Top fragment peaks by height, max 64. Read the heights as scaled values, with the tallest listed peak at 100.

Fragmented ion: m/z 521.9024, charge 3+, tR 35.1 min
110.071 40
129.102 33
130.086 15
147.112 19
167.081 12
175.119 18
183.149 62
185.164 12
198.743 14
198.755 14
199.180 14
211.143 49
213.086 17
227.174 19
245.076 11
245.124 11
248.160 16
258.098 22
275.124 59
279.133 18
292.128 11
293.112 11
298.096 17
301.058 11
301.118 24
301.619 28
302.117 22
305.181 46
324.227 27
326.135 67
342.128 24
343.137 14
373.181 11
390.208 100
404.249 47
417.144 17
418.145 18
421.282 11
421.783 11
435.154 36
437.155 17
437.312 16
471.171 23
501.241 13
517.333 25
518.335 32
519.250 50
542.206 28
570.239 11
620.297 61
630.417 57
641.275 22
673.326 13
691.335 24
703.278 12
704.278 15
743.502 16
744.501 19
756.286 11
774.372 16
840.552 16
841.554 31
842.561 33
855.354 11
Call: VPDEEAMTATEGASR
Reliability: almost certain
Molecular formula: C62H102N18O27S
Calculated monoisotopic mass: 1562.6883 Da
Mass error: -1.8 ppm
Bonds covered: 7 of 14
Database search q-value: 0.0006
Source protein: SPN protein (SPN, F6RKW3)
Location: 391-405
Taxon: Bos taurus
Precursor neutral mass: 1562.685 Da
Fragment matches:
110.071 40 unassigned
129.102 33 unassigned
130.086 15 unassigned
147.112 19 unassigned
167.081 12 unassigned
175.119 18 y1
183.149 62 unassigned
185.164 12 unassigned
198.743 14 unassigned
198.755 14 unassigned
199.180 14 unassigned
211.143 49 unassigned
213.086 17 unassigned
227.174 19 unassigned
245.076 11 unassigned
245.124 11 y2-NH3
248.160 16 unassigned
258.098 22 unassigned
275.124 59 unassigned
279.133 18 unassigned
292.128 11 unassigned
293.112 11 unassigned
298.096 17 unassigned
301.058 11 unassigned
301.118 24 unassigned
301.619 28 unassigned
302.117 22 unassigned
305.181 46 unassigned
324.227 27 unassigned
326.135 67 unassigned
342.128 24 PDE internal
343.137 14 unassigned
373.181 11 y4-NH3
390.208 100 y4
404.249 47 unassigned
417.144 17 unassigned
418.145 18 unassigned
421.282 11 unassigned
421.783 11 unassigned
435.154 36 unassigned
437.155 17 unassigned
437.312 16 unassigned
471.171 23 PDEE internal
501.241 13 y5-H2O
517.333 25 unassigned
518.335 32 unassigned
519.250 50 y5
542.206 28 PDEEA internal
570.239 11 b5
620.297 61 y6
630.417 57 unassigned
641.275 22 b6
673.326 13 y7-H2O
691.335 24 y7
703.278 12 unassigned
704.278 15 unassigned
743.502 16 unassigned
744.501 19 unassigned
756.286 11 unassigned
774.372 16 y8-H2O
840.552 16 unassigned
841.554 31 unassigned
842.561 33 unassigned
855.354 11 b8-H2O

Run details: Organism(s): Bos taurus. Recorded for this sample: strain: TBL20 (BL20 infected with Theileria annulata Hissar); material: extracellular vesicles from culture supernatant; treatment: Theileria annulata infection; time: 12 hours conditioning; medium: RPMI with 20% EV-depleted fetal calf serum; extract: ultracentrifugation EV pellet, tryptic digest. Proteins were digested with trypsin. Acquisition instrument: Q Exactive.